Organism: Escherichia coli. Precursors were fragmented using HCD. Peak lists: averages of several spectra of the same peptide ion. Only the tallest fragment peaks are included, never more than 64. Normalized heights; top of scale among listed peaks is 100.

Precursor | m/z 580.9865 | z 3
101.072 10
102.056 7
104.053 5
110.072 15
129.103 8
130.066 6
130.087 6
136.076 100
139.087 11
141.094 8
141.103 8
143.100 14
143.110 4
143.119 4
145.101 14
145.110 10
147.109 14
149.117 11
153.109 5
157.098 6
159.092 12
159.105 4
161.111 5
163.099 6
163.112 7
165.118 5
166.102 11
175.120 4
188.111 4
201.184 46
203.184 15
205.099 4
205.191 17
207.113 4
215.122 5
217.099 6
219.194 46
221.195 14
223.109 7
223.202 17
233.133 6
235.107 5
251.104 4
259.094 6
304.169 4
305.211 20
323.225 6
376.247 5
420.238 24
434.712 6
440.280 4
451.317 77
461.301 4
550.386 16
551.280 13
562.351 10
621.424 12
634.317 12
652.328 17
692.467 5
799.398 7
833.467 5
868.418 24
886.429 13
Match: [+304.2054]-DMTFSYAAVK[+304.2054] (confidence 0.99)
PTMs: an iTRAQ 8-plex tag on the N-terminus and an iTRAQ 8-plex tag on K10 | Elemental formula: C65[13C]14H125N17[15N]2O22S | Theoretical neutral mass: 1739.9378 Da | Explained intensity: 42% | Bonds covered: 9 of 9 | Protein: Ribonucleoside-diphosphate reductase 1 subunit alpha (nrdA, P00452) | Protein positions: 140-149 | Taxon: Escherichia coli
Annotation: Imm-M (104.053), Imm-Y (136.076), intact tag (305.211), b1 (420.238), y1 (451.317), y2 (550.386), b2 (551.280), y3 (621.424), b3-H2O (634.317), b3 (652.328), y4 (692.467), b4 (799.398), b5-H2O (868.418), b5 (886.429)